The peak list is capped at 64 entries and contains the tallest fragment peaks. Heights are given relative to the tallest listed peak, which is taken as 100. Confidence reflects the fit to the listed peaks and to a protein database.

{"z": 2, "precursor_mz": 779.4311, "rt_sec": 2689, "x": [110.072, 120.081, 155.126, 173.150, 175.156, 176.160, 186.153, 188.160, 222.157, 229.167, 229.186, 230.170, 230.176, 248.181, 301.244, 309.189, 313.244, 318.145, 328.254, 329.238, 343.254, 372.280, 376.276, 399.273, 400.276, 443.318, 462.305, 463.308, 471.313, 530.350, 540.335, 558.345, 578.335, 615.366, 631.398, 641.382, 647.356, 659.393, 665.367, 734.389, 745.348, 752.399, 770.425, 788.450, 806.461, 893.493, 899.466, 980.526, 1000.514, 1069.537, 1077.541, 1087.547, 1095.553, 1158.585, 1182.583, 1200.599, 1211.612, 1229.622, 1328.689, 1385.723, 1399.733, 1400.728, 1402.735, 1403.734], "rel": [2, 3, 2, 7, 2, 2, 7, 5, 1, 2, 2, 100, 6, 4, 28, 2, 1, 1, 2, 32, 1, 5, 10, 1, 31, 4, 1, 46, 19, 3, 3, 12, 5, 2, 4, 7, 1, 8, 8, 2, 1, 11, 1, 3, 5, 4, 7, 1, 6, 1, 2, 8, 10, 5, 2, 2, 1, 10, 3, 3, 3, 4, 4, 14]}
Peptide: [+229.1629]-VAASTFSSDSK[+229.1629] (99%)
Chemical formula: C62[13C]8H114N14[15N]2O23
Mass error: +1.6 ppm
Bond coverage: 10 of 10
Source protein: U3 small nucleolar RNA-associated protein 18 homolog (UTP18, Q9Y5J1)
Neutral mass: 1556.848 Da
Interpreted peaks: imm F 120.08; cleaved tag 230.17; a(1) 301.24; b(1) 329.24; a(2) 372.28; y(1) 376.28; b(2) 400.28; a(3) 443.32; y(2) 463.31; b(3) 471.31; a(4) 530.35; b(4)-H2O 540.34; b(4) 558.35; y(3) 578.34; a(5) 631.40; b(5)-H2O 641.38; y(4)-H2O 647.36; b(5) 659.39; y(4) 665.37; y(5)-H2O 734.39; y(5) 752.40; p-H2O++ 770.43; b(6)-H2O 788.45; b(6) 806.46; b(7) 893.49; y(6) 899.47; b(8) 980.53; y(7) 1000.51; y(8)-H2O 1069.54; b(9)-H2O 1077.54; y(8) 1087.55; b(9) 1095.55; y(9) 1158.59; b(10) 1182.58; y(10)-H2O 1211.61; y(10) 1229.62

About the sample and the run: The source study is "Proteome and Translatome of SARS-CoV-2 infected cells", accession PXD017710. The sample originates from Homo sapiens. Sample conditions: run type: fraction series; material: cells; fraction: 5. Enzyme used for proteolysis: trypsin. The mass spectrometer used was Q Exactive HF, with HCD as the fragmentation method.